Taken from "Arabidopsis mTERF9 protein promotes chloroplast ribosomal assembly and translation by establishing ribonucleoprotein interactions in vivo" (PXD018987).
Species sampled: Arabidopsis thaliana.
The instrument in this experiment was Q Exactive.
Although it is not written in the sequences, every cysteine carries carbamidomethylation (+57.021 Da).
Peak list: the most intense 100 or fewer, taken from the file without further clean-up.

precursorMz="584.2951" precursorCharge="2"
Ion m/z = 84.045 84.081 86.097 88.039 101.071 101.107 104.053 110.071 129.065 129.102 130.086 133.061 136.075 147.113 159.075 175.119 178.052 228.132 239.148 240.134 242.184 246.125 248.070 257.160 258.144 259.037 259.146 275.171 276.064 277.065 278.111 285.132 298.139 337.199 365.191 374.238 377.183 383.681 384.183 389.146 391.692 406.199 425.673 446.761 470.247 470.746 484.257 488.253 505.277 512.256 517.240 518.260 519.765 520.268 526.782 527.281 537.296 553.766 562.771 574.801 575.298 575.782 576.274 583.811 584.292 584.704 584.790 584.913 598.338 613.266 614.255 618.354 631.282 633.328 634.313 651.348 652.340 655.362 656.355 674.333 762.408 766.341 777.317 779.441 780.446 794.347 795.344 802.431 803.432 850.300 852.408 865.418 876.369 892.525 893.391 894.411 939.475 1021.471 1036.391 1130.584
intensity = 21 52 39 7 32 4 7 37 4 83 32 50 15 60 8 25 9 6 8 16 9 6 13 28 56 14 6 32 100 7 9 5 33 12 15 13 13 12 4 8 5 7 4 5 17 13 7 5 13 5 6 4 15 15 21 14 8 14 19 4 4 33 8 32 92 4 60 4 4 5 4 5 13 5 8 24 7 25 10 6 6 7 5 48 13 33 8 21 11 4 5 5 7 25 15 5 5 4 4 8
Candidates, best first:
1. DCIKNYVQK - confident
Modifications: only the fixed ones | Monoisotopic mass: 1166.5754 Da | Precursor mass error: +0.2 ppm | Explained intensity: 67% | Cleavages seen: 8 of 8 | Species: Arabidopsis thaliana | Neutral mass: 1166.576 Da
Assignments: 84.045 imm(Q-NH3), 84.081 imm(K-NH3), 86.097 imm(L/I), 88.039 a1, 101.071 imm(Q), 101.107 imm(K), 129.102 y1-H2O, 130.086 y1-NH3, 136.075 imm(Y), 147.113 y1, 228.132 int VQ, 242.184 int IK, 248.070 a2, 257.160 y2-H2O, 258.144 y2-NH3, 259.146 y2-NH3 iso1, 275.171 y2, 276.064 b2, 277.065 b2 iso1, 278.111 int NY, 374.238 y3, 377.183 int NYV, 389.146 b3, 446.761 y7^2, 505.277 int KNYV, 517.240 b4, 518.260 y8-NH3^2, 520.268 y4-NH3, 526.782 y8^2, 527.281 y8^2 iso1, 537.296 y4, 575.298 precursor-H2O^2, 575.782 precursor-NH3^2, 576.274 precursor-NH3^2 iso1, 584.292 precursor^2, 584.790 precursor^2 iso1, 613.266 b5-H2O, 614.255 b5-NH3, 631.282 b5, 634.313 y5-NH3, 651.348 y5, 652.340 y5 iso1, 762.408 y6-NH3, 766.341 a6, 777.317 b6-NH3, 779.441 y6, 780.446 y6 iso1, 794.347 b6, 795.344 b6 iso1, 876.369 b7-NH3, 892.525 y7, 1021.471 b8